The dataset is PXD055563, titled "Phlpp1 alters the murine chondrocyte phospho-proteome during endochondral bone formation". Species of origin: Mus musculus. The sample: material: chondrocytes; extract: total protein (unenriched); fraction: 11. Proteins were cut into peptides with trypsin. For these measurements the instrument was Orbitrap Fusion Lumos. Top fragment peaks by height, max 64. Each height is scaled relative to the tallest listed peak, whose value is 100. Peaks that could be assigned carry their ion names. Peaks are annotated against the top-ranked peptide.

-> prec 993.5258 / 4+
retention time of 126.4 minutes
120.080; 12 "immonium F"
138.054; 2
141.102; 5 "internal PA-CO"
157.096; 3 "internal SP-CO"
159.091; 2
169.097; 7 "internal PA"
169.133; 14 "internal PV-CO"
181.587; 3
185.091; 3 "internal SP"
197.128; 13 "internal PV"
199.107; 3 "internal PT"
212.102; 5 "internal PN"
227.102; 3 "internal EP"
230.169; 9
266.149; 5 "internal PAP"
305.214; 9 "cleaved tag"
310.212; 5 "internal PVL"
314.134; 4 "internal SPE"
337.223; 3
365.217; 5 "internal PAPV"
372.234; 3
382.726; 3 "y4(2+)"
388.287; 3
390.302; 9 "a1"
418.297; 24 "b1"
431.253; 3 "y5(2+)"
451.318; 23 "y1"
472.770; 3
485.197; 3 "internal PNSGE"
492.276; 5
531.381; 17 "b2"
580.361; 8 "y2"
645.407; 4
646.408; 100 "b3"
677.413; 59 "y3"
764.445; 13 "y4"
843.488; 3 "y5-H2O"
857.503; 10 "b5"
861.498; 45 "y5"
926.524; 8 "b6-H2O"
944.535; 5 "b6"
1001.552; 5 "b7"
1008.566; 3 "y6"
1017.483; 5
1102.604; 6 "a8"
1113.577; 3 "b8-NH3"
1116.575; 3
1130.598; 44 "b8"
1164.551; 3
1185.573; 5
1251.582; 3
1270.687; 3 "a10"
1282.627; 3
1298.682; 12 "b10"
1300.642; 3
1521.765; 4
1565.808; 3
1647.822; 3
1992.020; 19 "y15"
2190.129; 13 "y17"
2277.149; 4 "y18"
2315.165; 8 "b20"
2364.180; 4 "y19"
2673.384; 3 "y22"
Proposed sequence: [TMTpro]-ILDPNSGEPAPVLSSPTPTDLSTFLSFPSPEK[TMTpro], carrying a sodium ion in place of a proton (+21.982 Da) at an undetermined site
Confidence in the match: probable, 90%